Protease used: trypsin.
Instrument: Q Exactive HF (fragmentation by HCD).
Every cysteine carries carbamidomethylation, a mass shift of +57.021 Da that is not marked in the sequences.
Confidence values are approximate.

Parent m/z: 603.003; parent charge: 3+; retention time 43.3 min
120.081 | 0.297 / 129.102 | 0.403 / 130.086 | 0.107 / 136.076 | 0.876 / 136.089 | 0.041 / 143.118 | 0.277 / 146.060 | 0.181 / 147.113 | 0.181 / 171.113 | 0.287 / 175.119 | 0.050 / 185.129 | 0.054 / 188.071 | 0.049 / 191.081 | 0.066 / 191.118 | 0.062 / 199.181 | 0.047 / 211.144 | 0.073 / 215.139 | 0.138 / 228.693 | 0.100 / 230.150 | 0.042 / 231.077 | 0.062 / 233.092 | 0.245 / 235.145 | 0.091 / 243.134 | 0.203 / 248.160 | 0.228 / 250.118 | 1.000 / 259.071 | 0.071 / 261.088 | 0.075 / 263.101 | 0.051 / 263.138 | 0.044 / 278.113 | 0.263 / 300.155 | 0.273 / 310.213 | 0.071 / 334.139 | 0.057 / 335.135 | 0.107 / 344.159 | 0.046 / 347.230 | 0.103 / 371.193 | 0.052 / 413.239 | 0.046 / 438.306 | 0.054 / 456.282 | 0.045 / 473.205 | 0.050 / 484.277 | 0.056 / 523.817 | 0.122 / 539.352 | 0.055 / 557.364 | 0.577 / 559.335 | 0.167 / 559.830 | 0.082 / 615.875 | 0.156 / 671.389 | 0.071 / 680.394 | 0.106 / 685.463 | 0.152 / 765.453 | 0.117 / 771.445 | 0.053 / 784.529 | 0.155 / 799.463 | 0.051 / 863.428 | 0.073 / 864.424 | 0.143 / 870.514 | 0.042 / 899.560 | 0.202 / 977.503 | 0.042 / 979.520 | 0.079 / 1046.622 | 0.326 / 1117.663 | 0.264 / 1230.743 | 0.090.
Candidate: NYGIELAFDVKPIVTK
Chance of being right: 0.99
Modified residues: none
Elemental formula: C85H135N19O24
Theoretical neutral mass: 1805.9927 Da
Intensity explained: 80%
Bond coverage: 13 of 15
Observed mass: 1805.987 Da
Stretches of unproven order: N1-Y2, P12-I13
Peaks accounted for: a2 250.118; Imm-Y 136.076; y5 557.364; y1-H2O 129.102; y9 1046.622; Imm-F 120.081; internal GI 171.113; internal GI-CO 143.118; internal GIE 300.155; y10 1117.663; b2 278.113; y2 248.160; internal IE 243.134; y8 899.560; y1 147.113; y10++ 559.335; y11++ 615.875; y7 784.529; y6 685.463; internal IE-CO 215.139; y9++ 523.817; y14++ 765.453; y1-NH3 130.086; b3 335.135; y12++ 680.394; y3 347.230; y11 1230.743; b2-NH3 261.088; internal PI 211.144; y12-H2O++ 671.389; internal PIV 310.213; internal AFD 334.139; y5-H2O 539.352; internal VKPI 438.306; internal LA 185.129; internal FD 263.101; internal GIEL 413.239; y2-H2O 230.150